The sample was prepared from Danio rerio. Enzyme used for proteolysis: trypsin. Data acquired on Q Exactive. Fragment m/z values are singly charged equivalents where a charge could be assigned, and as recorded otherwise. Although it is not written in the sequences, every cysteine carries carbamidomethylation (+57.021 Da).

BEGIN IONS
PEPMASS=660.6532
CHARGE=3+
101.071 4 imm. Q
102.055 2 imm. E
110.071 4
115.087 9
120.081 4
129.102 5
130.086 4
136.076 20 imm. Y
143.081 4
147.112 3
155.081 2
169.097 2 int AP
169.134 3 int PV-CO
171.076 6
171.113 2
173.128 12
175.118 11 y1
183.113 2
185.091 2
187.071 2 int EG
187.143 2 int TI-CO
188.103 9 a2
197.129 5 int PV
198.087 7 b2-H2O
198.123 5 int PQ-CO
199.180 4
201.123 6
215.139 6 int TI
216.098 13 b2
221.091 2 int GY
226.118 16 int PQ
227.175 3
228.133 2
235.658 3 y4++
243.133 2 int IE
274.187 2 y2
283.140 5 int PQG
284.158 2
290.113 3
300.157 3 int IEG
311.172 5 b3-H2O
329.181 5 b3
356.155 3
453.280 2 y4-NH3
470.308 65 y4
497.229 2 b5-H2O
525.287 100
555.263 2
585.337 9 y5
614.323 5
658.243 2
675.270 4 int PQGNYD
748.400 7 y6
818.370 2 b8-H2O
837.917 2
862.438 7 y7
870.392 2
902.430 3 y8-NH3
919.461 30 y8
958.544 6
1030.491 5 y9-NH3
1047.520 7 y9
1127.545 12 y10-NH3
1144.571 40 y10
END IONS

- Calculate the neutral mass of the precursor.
  1978.938 Da = 3 × (m/z − 1.00728).

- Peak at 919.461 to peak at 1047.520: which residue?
  Measured gap 128.059 versus residue mass 128.059: a match to glutamine (Q).

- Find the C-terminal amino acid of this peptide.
  R, that is, arginine.

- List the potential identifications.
  NTIEGYSAPQGNYDPVVR (almost certain)

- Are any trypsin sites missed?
  No.

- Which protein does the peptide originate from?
  5,6-dihydroxyindole-2-carboxylic acid oxidase (tyrp1b, Q6DGE4), residues 347 to 364.